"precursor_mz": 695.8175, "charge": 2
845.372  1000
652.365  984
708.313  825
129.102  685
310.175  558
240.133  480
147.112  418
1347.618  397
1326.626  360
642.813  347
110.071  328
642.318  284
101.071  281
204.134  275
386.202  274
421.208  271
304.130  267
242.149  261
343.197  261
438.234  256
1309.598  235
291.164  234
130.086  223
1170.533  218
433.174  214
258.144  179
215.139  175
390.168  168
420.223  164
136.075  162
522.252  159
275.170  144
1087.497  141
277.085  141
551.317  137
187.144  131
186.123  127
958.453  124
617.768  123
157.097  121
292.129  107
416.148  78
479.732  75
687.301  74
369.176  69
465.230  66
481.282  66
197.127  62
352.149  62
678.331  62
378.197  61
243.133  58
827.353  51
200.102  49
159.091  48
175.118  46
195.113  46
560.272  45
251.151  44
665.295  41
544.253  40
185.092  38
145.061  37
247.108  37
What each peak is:
| m/z | ion |
|---|---|
| 110.07 | H immonium |
| 129.10 | a1 |
| 130.09 | y1-NH3 |
| 145.06 | internal-GS |
| 147.11 | y1 |
| 157.10 | b1 |
| 186.12 | y2-H2O |
| 204.13 | y2 |
| 215.14 | internal-EL-CO |
| 240.13 | b2-CH4SO |
| 243.13 | internal-EL |
| 251.15 | internal-LH |
| 277.09 | internal-M(+15.99)E |
| 291.16 | y3 |
| 304.13 | b2 |
| 369.18 | b3-CH4SO |
| 378.20 | y4 |
| 390.17 | internal-M(+15.99)EL |
| 433.17 | b3 |
| 465.23 | y5 |
| 479.73 | y10++ |
| 522.25 | y6 |
| 544.25 | y11++ |
| 617.77 | y12++ |
| 687.30 | precursor-NH3++ |
| 708.31 | y8 |
| 845.37 | y9 |
| 958.45 | y10 |
| 1087.50 | y11 |
| 1170.53 | y12-CH4SO |
Hits:
1. (+43.01)-LM(+15.99)ELHGEGSSSGK | 90%
Theoretical neutral mass: 1389.6194 Da; Backbone bonds with an ion: 11 of 12; From protein: Small ribosomal subunit protein eS1 (RPS3A, P61247); Residues: 228-240; Organism: Homo sapiens; Neutral mass: 1389.620 Da

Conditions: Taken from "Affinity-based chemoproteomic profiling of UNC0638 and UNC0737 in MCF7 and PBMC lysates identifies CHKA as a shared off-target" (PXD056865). Species: Homo sapiens. Sample conditions: strain: peripheral blood mononuclear cells; material: whole cell lysate; extract: affinity pull-down on immobilised UNC0965 (biotinylated UNC0638). enzyme=trypsin. The data come from Q Exactive. The peak lists were processed by MaxQuant, which moves fragments of known charge to their 1+ m/z.